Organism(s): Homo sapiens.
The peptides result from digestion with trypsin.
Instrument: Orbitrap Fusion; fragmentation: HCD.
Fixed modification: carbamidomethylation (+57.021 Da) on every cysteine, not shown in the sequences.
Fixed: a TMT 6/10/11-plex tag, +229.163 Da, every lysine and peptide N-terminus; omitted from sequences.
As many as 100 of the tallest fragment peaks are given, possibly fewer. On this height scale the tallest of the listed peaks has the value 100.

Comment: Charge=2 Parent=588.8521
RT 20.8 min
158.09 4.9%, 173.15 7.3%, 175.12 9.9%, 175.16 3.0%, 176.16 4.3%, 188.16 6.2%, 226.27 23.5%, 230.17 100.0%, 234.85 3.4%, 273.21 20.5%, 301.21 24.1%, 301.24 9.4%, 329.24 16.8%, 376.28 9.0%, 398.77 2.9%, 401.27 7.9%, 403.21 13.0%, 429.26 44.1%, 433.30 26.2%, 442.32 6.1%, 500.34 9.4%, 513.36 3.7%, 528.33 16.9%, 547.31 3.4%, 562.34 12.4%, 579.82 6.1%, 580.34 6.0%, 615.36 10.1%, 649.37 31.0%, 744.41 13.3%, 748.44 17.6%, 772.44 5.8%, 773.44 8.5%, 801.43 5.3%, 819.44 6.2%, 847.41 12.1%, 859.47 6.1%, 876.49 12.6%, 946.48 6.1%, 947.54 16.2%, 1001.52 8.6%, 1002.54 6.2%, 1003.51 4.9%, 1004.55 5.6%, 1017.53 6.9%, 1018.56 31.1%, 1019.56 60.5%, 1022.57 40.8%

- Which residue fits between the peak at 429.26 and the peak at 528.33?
  Gap 99.07: valine (V), residue mass 99.07.

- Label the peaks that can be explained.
  376.28 y1 +K
433.30 y2 +G
562.34 y3 +E
649.37 y4 +S
748.44 y5 +V
876.49 y6 +Q
301.21 b1 +A
429.26 b2 +Q
528.33 b3 +V
615.36 b4 +S
744.41 b5 +E
801.43 b6 +G
859.47 y6-NH3
273.21 a1
401.27 a2
500.34 a3
773.44 a6
580.34 precursor-NH3++
230.17 tag ion

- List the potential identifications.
  1) AQVSEGK | firm